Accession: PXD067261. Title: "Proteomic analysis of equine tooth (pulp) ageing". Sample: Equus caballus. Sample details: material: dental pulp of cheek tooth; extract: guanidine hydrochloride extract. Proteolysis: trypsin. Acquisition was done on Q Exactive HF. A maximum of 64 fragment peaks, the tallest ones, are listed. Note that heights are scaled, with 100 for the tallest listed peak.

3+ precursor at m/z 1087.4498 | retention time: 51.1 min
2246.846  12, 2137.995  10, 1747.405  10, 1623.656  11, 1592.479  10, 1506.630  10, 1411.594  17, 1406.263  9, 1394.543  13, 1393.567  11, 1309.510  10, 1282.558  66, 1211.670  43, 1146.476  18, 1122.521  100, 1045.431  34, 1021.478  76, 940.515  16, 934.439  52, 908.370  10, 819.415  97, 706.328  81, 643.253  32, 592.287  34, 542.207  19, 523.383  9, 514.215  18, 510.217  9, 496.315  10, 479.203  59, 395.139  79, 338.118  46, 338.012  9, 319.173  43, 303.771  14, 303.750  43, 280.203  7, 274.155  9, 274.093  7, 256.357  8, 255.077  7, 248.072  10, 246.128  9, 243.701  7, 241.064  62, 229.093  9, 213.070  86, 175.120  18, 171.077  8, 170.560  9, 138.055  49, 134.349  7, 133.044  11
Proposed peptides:
  C[Pyro-carbamidomethyl]PPGFTQHHTSC[Carbamidomethyl]IDNNEC[Carbamidomethyl]TSDINLC[Carbamidomethyl]GSR, probability 75%
Neutral mass: 3259.328 Da
Labelled peaks:
175.120,y1
319.173,y3
479.203,y4
592.287,y5
706.328,y6
819.415,y7
934.439,y8
1021.478,y9
1122.521,y10
1282.558,y11
1411.594,y12
241.064,b2
338.118,b3
395.139,b4
542.207,b5
643.253,b6
908.370,b8
1045.431,b9
1146.476,b10
1506.630,b13
514.215,b9-H2O^2+
213.070,a2
229.093,internal NN
248.072,internal SC[Carbamidomethyl]
133.044,imm(C(cam))